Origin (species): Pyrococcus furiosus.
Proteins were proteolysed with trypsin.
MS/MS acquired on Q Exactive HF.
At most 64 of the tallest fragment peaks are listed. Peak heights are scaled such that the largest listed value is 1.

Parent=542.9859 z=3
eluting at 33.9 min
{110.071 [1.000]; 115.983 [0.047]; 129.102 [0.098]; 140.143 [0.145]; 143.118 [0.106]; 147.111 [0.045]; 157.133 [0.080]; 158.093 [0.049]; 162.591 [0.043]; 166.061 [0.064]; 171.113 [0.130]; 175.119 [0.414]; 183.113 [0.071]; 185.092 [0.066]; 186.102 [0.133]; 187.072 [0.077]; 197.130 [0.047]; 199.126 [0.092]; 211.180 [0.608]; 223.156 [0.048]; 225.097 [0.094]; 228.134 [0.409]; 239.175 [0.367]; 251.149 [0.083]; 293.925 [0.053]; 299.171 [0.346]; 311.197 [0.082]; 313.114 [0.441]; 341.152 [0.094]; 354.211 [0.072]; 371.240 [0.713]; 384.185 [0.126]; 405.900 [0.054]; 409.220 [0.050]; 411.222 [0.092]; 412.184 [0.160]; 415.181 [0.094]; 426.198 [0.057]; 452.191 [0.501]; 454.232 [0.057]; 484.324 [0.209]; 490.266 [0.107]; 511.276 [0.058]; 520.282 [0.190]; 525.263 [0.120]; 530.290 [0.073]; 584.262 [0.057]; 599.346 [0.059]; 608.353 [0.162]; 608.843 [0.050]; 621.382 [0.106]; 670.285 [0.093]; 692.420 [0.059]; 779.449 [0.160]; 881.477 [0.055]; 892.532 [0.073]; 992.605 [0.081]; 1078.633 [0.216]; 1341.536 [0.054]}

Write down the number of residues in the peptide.
The peptide is 15 residues long.

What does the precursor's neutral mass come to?
In daltons, 1625.936, from (m/z − 1.00728) × 3.

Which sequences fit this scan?
INAIHSVISAHLPVR - 99%

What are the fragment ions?
- y1, 175.119
- y3, 371.240
- y4, 484.324
- y5, 621.382
- y5 2+, 311.197
- y6, 692.420
- y7, 779.449
- y8, 892.532
- y10, 1078.633
- y11 2+, 608.353
- b2, 228.134
- b3, 299.171
- y1-NH3, 158.093
- y3-NH3, 354.211
- y11-H2O 2+, 599.346
- internal PV, 197.130
- internal IH-CO, 223.156
- internal HS, 225.097
- internal IH, 251.149
- internal AIHS, 409.220
- imm(H), 110.071

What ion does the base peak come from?
Ion imm(H) is the peak at m/z 110.071: the immonium ion of histidine.

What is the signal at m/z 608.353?
You are looking at y11 2+ at m/z 608.353, which corresponds to the last 11 residues (HSVISAHLPVR), charge 2+.

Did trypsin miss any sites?
No site was missed.

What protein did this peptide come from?
ABC transporter substrate-binding protein (PFDSM3638_00520, A0A5C0XMH1), residues 403 to 417.